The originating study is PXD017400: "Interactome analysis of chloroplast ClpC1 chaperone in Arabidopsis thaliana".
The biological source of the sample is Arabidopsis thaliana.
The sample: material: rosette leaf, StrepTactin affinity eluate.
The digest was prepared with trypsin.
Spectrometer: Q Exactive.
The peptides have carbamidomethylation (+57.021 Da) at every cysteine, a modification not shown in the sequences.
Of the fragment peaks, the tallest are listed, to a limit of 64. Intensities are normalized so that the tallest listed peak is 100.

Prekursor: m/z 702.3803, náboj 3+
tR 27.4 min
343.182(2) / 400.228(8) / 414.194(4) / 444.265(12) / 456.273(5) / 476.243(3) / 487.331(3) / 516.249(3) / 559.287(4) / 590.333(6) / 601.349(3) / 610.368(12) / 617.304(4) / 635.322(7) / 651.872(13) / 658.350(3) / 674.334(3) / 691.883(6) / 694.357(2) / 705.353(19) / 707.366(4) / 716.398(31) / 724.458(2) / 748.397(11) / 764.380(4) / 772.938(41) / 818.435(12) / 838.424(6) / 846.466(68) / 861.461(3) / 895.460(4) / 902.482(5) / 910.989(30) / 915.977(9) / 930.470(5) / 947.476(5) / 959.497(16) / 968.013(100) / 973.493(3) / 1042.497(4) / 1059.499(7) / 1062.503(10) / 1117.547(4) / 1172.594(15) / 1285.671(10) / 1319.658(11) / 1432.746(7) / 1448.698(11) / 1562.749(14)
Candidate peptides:
1) AVNEFLETQRESITNIIK (90%)
Modified residues: none
Molecular formula: C92H153N25O31
Theoretical neutral mass: 2104.1164 Da
Matched intensity: 55%
Neutral mass: 2104.119 Da
Order not fixed by the main ion series: A1-V2, Q9-T14, N15-K18
Ion assignments: 414.194 = b4, 487.331 = y4, 601.349 = y10++, 651.872 = y11++, 716.398 = y12++, 772.938 = y13++, 846.466 = y14++, 902.482 = y15-NH3++, 910.989 = y15++, 959.497 = y16-NH3++, 968.013 = y16++